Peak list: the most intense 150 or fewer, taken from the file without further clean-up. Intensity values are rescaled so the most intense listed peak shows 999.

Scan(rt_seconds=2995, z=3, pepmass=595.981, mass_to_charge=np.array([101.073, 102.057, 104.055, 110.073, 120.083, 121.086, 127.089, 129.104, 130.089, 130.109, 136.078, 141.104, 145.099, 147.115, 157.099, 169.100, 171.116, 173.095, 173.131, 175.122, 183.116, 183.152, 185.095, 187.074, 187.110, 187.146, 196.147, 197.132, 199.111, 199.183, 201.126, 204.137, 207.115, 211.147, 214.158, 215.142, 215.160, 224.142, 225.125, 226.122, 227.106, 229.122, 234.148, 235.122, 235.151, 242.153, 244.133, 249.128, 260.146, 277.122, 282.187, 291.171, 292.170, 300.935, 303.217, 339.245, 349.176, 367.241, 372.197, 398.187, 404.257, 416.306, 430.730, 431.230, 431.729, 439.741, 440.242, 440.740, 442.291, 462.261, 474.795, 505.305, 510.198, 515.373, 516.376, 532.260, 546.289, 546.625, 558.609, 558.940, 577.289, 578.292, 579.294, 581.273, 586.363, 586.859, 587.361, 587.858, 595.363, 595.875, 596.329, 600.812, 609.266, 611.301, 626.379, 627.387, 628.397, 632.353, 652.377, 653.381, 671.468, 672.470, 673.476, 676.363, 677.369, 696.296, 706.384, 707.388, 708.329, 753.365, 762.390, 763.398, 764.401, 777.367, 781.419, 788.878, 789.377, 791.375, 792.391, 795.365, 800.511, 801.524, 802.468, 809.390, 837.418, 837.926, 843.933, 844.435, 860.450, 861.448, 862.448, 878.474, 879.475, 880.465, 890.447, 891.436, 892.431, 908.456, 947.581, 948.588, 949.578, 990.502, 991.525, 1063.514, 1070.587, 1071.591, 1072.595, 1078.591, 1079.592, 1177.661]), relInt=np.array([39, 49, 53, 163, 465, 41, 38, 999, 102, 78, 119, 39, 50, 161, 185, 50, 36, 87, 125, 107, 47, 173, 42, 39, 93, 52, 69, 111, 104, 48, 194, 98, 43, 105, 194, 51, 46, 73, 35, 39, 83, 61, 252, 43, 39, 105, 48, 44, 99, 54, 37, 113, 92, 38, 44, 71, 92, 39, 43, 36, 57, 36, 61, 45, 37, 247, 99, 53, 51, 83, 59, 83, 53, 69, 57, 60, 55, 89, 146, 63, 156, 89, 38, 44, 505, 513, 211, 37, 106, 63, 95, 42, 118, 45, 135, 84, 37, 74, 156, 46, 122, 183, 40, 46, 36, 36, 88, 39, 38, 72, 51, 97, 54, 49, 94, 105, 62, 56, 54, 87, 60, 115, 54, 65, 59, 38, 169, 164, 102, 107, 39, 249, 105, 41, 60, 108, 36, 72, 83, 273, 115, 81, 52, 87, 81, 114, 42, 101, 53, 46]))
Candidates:
1) VGEEGHVSLPEFTLSGK [99%]
PTMs: none; Share of listed intensity explained: 34%; Backbone bonds with an ion: 13 of 16; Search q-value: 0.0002; Measured neutral mass: 1784.921 Da
Identified fragments: {"102.057": "imm E", "110.073": "imm H", "120.083": "imm F", "121.086": "imm F M+1", "129.104": "a_2", "130.089": "y_1-NH3", "130.109": "a_2 M+1", "147.115": "y_1", "157.099": "b_2", "187.110": "y_2-NH3", "204.137": "y_2", "291.171": "y_3", "398.187": "b_8(2+)", "404.257": "y_4", "439.741": "y_8(2+)", "440.242": "y_8(2+) M+1", "440.740": "y_8(2+) M+2", "505.305": "y_5", "581.273": "a_6", "609.266": "b_6", "652.377": "y_6", "653.381": "y_6 M+1", "777.367": "b_8-H2O", "781.419": "y_7", "843.933": "y_16(2+)", "844.435": "y_16(2+) M+1", "861.448": "y_8-NH3", "862.448": "y_8-NH3 M+1", "878.474": "y_8", "879.475": "y_8 M+1", "880.465": "a_9", "890.447": "b_9-H2O", "908.456": "b_9", "1078.591": "y_10", "1079.592": "y_10 M+1", "1177.661": "y_11"}

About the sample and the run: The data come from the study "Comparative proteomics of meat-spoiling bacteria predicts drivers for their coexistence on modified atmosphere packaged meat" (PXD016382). Sample conditions: material: bacterial cells; medium: meat simulation medium; time: exponential growth phase. Digested with trypsin. Note that the data were acquired on Q Exactive HF-X with HCD fragmentation.